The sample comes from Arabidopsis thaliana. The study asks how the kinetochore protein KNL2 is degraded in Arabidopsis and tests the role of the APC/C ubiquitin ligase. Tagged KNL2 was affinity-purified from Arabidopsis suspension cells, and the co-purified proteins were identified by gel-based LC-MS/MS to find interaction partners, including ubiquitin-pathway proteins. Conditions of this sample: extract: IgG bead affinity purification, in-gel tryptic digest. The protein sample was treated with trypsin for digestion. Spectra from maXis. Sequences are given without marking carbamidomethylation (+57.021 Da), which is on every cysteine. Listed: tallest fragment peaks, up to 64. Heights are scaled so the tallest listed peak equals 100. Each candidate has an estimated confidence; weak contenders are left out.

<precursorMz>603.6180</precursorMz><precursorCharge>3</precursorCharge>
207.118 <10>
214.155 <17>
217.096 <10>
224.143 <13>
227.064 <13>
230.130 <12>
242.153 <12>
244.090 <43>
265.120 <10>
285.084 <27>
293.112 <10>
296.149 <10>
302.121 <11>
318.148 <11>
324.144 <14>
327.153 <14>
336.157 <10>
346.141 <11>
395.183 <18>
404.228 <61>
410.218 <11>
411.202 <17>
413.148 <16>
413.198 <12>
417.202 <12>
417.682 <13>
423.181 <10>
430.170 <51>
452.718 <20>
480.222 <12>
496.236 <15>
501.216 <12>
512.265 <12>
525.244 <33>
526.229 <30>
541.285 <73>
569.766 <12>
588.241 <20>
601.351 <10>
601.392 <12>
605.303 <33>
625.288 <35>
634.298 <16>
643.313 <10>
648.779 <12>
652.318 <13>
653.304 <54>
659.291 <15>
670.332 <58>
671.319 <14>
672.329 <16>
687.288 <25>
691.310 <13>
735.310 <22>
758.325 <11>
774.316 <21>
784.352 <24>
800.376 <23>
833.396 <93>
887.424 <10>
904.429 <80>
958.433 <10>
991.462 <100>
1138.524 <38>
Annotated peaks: y3 404.23; y4 541.29; y5 670.33; y6 833.40; y6 2+ 417.20; y7 904.43; y7 2+ 452.72; y8 991.46; y8 2+ 496.24; y9 1138.52; y9 2+ 569.77; y11 2+ 691.31; y12 2+ 784.35; b2 242.15; b5 671.32; y5-H2O 652.32; y5-NH3 2+ 327.15; y10-NH3 2+ 625.29; b2-H2O 224.14; b3-H2O 410.22; b3-NH3 411.20; b4-H2O 525.24; b4-NH3 526.23; b5-H2O 653.30; b6-H2O 800.38; b8-H2O 958.43; a2 214.16; internal-DQ 244.09; internal-YE-CO 265.12; internal-YE 293.11; internal-HW-CO 296.15; internal-HW 324.14; internal-HWA 395.18; internal-WDQ 430.17
Match: QLWDQFSAYEHWAK
Assignment confidence: very strong, 99%
PTMs: none
Calculated monoisotopic mass: 1807.8318 Da
Precursor error: +0.2 ppm
Share of listed intensity explained: 71%
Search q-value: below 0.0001
Source protein: L-galactono-1,4-lactone dehydrogenase, mitochondrial (GLDH, Q9SU56)
Location: 543-556
Species: Arabidopsis thaliana
Observed mass: 1807.832 Da
Stretches of unproven order: Q1-L2, D4-Q5, W12-K14